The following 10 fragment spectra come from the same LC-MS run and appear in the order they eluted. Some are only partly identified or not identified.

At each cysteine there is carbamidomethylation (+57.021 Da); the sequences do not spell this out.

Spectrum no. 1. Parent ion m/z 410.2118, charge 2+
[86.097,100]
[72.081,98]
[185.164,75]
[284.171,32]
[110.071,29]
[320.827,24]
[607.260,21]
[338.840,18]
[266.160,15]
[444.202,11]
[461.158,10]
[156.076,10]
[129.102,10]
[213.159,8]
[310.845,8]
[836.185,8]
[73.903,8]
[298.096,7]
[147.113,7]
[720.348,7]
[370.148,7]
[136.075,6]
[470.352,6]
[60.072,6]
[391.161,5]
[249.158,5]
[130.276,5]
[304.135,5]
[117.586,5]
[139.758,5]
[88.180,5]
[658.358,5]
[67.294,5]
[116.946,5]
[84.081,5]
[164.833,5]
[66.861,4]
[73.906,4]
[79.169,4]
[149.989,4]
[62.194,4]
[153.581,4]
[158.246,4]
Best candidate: unassigned

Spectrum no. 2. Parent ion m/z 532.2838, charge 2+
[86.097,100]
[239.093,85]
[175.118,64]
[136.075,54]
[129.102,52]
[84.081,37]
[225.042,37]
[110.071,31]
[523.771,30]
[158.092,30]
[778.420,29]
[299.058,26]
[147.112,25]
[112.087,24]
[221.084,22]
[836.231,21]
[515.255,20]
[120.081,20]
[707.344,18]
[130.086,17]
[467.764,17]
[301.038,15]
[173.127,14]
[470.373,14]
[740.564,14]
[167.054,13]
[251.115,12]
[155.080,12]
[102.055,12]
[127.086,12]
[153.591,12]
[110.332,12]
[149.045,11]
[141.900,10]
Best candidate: no reliable match

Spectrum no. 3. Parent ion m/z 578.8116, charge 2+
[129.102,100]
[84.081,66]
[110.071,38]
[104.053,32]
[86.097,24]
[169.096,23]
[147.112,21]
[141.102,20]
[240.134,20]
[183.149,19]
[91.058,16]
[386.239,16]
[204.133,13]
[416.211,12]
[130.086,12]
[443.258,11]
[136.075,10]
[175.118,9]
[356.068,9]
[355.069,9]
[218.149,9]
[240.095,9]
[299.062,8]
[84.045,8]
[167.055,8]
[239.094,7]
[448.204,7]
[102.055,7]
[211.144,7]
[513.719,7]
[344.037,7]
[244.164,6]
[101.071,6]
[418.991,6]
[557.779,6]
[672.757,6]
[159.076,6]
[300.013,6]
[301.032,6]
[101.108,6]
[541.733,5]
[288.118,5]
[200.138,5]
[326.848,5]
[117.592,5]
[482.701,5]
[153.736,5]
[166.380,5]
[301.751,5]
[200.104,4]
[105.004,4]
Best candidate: unknown

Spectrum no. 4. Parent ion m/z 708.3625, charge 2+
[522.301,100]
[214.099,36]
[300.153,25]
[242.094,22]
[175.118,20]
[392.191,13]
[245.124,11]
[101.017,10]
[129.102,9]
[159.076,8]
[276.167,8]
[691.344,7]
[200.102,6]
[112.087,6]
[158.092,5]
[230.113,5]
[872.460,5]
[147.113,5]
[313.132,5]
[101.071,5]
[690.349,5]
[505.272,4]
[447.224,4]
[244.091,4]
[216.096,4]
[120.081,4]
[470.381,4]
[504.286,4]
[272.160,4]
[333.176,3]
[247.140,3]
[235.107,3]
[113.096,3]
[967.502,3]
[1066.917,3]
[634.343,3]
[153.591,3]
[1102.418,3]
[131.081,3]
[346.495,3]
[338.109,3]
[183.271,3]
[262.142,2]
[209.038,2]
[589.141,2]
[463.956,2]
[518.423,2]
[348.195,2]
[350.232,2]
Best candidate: unknown

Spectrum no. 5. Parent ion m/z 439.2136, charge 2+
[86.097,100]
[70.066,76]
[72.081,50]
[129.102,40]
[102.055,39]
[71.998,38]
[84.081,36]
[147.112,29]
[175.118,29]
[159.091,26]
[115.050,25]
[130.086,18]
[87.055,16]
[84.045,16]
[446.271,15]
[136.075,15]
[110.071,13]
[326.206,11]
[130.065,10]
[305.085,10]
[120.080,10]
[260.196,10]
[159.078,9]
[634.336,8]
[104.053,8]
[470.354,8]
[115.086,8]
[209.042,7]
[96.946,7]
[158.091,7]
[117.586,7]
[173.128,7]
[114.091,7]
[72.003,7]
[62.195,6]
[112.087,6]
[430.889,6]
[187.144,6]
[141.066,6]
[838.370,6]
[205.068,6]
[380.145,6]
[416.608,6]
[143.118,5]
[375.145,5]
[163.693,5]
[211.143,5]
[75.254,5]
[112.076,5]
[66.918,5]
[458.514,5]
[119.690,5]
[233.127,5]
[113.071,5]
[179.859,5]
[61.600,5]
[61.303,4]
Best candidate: GGEGMWLK
Estimated confidence: leaning
Annotated peaks: 147.112 y(1)+; 260.196 y(2)+; 446.271 y(3)+; 634.336 y(5)+; 115.050 b(2)+; 129.102 y(1)-H2O+; 130.086 y(1)-NH3+; 87.055 a(2)+; 375.145 int GMW; 84.045 immonium E-H2O; 84.081 immonium K-NH3; 86.097 immonium L/I; 102.055 immonium E; 104.053 immonium M; 159.091 immonium W

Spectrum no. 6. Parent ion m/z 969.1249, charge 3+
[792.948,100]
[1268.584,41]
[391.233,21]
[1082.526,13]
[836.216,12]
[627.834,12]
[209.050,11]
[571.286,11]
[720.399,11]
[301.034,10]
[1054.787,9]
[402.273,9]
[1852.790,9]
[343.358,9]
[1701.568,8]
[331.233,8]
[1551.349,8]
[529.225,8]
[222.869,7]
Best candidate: unassigned

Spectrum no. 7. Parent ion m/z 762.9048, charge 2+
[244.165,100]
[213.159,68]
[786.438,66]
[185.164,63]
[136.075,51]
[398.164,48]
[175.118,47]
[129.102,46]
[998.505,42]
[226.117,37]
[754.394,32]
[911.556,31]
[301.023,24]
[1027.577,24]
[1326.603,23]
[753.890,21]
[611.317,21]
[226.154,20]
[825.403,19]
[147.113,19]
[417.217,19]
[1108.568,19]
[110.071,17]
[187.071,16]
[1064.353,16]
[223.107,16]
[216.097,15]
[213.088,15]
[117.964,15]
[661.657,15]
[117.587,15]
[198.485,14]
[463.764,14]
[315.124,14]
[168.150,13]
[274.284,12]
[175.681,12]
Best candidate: none found

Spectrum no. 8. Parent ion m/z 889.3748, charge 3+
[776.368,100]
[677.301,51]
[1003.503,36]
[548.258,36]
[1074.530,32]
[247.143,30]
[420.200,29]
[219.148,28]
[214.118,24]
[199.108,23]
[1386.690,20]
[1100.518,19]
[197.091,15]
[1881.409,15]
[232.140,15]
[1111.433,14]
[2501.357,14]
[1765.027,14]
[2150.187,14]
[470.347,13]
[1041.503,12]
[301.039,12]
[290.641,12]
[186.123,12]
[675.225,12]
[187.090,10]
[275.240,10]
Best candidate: unidentified

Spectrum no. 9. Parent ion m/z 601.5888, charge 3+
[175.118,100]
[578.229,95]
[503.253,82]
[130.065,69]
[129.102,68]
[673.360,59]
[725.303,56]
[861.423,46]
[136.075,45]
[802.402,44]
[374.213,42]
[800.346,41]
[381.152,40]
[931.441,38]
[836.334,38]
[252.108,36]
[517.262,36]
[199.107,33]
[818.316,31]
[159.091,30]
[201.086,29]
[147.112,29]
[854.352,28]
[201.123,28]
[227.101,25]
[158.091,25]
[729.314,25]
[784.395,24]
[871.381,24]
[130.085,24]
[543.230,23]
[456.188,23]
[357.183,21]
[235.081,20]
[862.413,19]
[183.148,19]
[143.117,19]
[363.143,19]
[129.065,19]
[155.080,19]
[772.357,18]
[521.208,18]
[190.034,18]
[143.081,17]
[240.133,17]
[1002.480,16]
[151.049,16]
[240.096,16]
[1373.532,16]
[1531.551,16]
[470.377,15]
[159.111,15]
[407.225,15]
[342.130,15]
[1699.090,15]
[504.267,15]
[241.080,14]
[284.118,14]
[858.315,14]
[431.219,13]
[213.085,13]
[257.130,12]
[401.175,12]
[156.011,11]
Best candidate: ENHPGWDIEFGACDR
Estimated confidence: confident
Monoisotopic mass: 1801.7478 Da
Protein match: Uncharacterized protein (NITMOv2_3627, A0A0K2GGQ6)
Annotated peaks: 175.118 y(1)+; 521.208 y(4)+; 578.229 y(5)+; 725.303 y(6)+; 854.352 y(7)+; 381.152 b(3)+; 836.334 b(7)+; 158.091 y(1)-NH3+; 252.108 y(4)-H2O++; 363.143 b(3)-H2O+; 818.316 b(7)-H2O+; 456.188 int PGWD; 159.091 immonium W
Apparently also in the isolation window: NHSFGWAAEEAVEQAR, 3+, precursor 601.28. Ions: 374.213 y(3)+; 503.253 y(4)+; 543.230 b(5)+; 673.360 y(6)+; 729.314 b(6)+; 800.346 b(7)+; 802.402 y(7)+; 871.381 b(8)+; 931.441 y(8)+; 1002.480 y(9)+

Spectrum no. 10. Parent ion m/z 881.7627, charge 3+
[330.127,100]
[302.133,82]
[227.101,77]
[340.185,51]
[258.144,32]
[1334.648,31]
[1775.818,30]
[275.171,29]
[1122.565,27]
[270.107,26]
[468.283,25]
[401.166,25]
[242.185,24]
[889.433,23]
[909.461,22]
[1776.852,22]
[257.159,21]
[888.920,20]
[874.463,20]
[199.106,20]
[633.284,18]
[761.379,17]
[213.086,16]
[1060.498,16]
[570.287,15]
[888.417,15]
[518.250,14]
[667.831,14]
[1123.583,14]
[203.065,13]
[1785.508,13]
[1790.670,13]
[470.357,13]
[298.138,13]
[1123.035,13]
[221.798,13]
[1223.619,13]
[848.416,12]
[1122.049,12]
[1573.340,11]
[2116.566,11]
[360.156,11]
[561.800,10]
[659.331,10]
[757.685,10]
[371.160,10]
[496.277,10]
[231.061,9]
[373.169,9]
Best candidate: not identified

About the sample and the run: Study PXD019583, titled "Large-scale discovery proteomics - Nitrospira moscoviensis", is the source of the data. The analysed material came from Nitrospira moscoviensis. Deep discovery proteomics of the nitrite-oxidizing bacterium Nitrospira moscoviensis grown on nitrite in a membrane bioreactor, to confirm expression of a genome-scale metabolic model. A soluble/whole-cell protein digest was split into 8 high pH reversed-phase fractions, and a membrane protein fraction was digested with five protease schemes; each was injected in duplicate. Experimental condition: run type: fraction series; strain: M-1; genome: NZ_CP011801.1; material: cells; medium: NOB mineral salts medium with nitrite; setting: membrane bioreactor, steady state; extract: soluble protein fraction, high pH reversed-phase fractionated; fraction: high pH fraction 3. Enzyme used for proteolysis: trypsin. The data come from Q Exactive.